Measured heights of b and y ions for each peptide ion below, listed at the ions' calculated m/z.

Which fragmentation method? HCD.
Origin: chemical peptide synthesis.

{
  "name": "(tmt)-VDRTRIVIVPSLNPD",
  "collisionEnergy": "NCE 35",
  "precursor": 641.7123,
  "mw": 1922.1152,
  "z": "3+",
  "mass_to_charge": [231.098,345.140,429.261,444.266,535.338,591.880,641.414,689.940,733.456,789.998,847.020],
  "abundance": [100.0,4.0,1.0,6.0,3.0,10.0,26.0,3.0,28.0,17.0,57.0],
  "ann": ["y2","y3","b5^2","b2","b7^2","b8^2","b9^2","b10^2","b11^2","b12^2","b13^2"]
}

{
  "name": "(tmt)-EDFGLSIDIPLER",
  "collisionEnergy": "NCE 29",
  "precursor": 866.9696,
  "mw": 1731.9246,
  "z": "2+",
  "mass_to_charge": [175.119,359.213,474.240,514.298,621.308,627.382,678.330,742.409,791.414,855.493,878.446,942.525,991.530,1055.609,1106.557,1112.631,1219.641,1259.699,1374.726,1558.820],
  "abundance": [15.0,8.0,25.0,14.0,7.0,100.0,5.0,2.0,7.0,2.0,5.0,6.0,5.0,2.0,95.0,6.0,20.0,19.0,7.0,9.0],
  "ann": ["y1","b1","b2","y4","b3","y5","b4","y6","b5","y7","b6","y8","b7","y9","b8","y10","b9","y11","y12","b12"]
}

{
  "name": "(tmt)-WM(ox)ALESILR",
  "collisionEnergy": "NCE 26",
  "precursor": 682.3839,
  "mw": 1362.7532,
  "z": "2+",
  "mass_to_charge": [175.119,288.203,416.250,488.319,563.285,617.362,634.322,730.446,747.406,801.483,876.449,948.518,963.481,1076.565,1189.649],
  "abundance": [100.0,5.0,47.0,79.0,11.0,10.0,7.0,14.0,9.0,21.0,64.0,23.0,22.0,27.0,47.0],
  "ann": ["y1","y2","b1","y4","b2","y5","b3","y6","b4","y7","b5","y8","b6","b7","b8"]
}

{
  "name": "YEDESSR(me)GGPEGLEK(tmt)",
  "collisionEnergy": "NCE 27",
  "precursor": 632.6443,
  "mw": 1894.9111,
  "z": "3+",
  "mass_to_charge": [293.113,376.276,408.140,451.263,505.318,618.402,636.859,639.765,675.424,680.375,696.307,744.896,802.410,804.466,866.931,995.406],
  "abundance": [30.0,14.0,6.0,7.0,31.0,4.0,7.0,7.0,14.0,23.0,5.0,16.0,100.0,4.0,20.0,4.0],
  "ann": ["b2","y1","b3","y6^2","y2","y3","y10^2","b12^2","y4","y11^2","b13^2","y12^2","y13^2","y5","y14^2","b9"]
}

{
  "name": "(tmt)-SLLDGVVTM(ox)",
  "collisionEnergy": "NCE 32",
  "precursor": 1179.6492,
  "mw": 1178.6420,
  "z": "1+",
  "mass_to_charge": [166.053,267.101,317.202,366.169,430.286,543.370,658.397,715.419,814.487,913.556,1014.603],
  "abundance": [1.0,4.0,11.0,1.0,23.0,25.0,100.0,52.0,90.0,55.0,18.0],
  "ann": ["y1","y2","b1","y3","b2","b3","b4","b5","b6","b7","b8"]
}

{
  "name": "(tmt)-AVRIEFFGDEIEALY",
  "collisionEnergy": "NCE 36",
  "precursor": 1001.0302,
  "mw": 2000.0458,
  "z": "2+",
  "mass_to_charge": [182.081,295.165,301.207,400.276,546.824,556.377,575.335,632.848,697.369,753.911,798.503,818.433,853.951,910.493,945.572,1092.640,1149.662,1264.689,1393.731,1635.858],
  "abundance": [7.0,9.0,3.0,2.0,3.0,2.0,2.0,78.0,85.0,38.0,4.0,100.0,31.0,2.0,2.0,2.0,1.0,8.0,8.0,2.0],
  "ann": ["y1","y2","b1","b2","b7^2","b3","b8^2","b9^2","b10^2","b11^2","b5","b12^2","b13^2","b14^2","b6","b7","b8","b9","b10","b12"]
}

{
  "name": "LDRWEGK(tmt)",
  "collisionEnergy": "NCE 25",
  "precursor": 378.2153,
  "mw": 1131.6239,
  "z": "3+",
  "mass_to_charge": [217.152,286.153,350.674,376.276,385.219,433.297,452.764,510.277,562.340,571.299,700.341,748.419],
  "abundance": [2.0,2.0,2.0,12.0,3.0,28.0,22.0,100.0,4.0,6.0,1.0,2.0],
  "ann": ["y2^2","b4^2","b5^2","y1","b3","y2","y5^2","y6^2","y3","b4","b5","y4"]
}

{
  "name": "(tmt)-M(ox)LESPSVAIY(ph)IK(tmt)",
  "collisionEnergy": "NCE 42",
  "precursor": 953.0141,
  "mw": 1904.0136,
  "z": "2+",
  "mass_to_charge": [376.276,377.206,489.360,490.290,619.332,706.364,732.389,845.474,890.449,916.511,1015.579,1060.555,1102.611,1199.664,1286.696],
  "abundance": [100.0,22.0,32.0,6.0,9.0,7.0,29.0,15.0,3.0,22.0,5.0,3.0,4.0,8.0,4.0],
  "ann": ["y1","b1","y2","b2","b3","b4","y3","y4","b6","y5","y6","b8","y7","y8","y9"]
}

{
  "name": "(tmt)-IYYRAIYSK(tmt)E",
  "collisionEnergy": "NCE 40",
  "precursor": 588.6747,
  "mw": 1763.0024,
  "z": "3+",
  "mass_to_charge": [343.254,413.245,448.763,505.318,506.318,548.322,586.837,592.350,629.853,630.353,669.381,711.385,755.414,825.482,868.498,939.535,1009.603,1259.699],
  "abundance": [83.0,58.0,7.0,56.0,95.0,4.0,7.0,100.0,13.0,11.0,29.0,33.0,94.0,3.0,26.0,27.0,4.0,5.0],
  "ann": ["b1","b4^2","b5^2","y2","b2","y7^2","b7^2","y3","y8^2","b8^2","b3","y9^2","y4","b4","y5","y6","b6","b8"]
}

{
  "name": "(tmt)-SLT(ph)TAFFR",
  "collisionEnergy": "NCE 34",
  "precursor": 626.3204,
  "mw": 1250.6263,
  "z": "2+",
  "mass_to_charge": [175.119,317.202,322.187,430.286,469.256,540.293,641.341,783.385,930.453],
  "abundance": [100.0,33.0,26.0,25.0,28.0,22.0,85.0,12.0,13.0],
  "ann": ["y1","b1","y2","b2","y3","y4","y5","b5","b6"]
}